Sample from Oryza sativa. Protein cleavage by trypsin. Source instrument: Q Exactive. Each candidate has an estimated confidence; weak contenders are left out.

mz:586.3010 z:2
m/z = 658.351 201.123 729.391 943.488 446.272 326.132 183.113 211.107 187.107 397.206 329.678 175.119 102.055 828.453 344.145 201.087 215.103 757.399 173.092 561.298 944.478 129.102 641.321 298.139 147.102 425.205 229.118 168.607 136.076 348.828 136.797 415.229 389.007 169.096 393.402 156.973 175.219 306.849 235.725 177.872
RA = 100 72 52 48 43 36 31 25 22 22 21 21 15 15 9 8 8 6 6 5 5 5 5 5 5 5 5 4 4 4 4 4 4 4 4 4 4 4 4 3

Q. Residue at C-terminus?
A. That is arginine (R).

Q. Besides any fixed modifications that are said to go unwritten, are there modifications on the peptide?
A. None to report.

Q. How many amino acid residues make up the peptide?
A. It has 11 residues.

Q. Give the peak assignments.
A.
175.119 y1 +R
446.272 y4 +GTI
561.298 y5 +D
658.351 y6 +P
329.678 y6^2
729.391 y7 +A
828.453 y8 +V
943.488 y9 +D
229.118 b2 +EV
344.145 b3 +D
641.321 y6-NH3
211.107 b2-H2O
326.132 b3-H2O
425.205 b4-H2O
102.055 a1
201.123 a2
169.096 AP internal
187.107 VD-CO internal
215.103 VD internal

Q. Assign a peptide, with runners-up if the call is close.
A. EVDVAPDGTIR (0.99)

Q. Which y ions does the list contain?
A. y1, y4, y5, y6, y7, y8 and y9.

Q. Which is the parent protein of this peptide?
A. Probable calcium-binding protein CML7 (CML7, Q84VG0), residues 127 to 137.

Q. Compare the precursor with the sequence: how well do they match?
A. The calculated value is m/z 586.3013, and the resulting error is -0.5 ppm.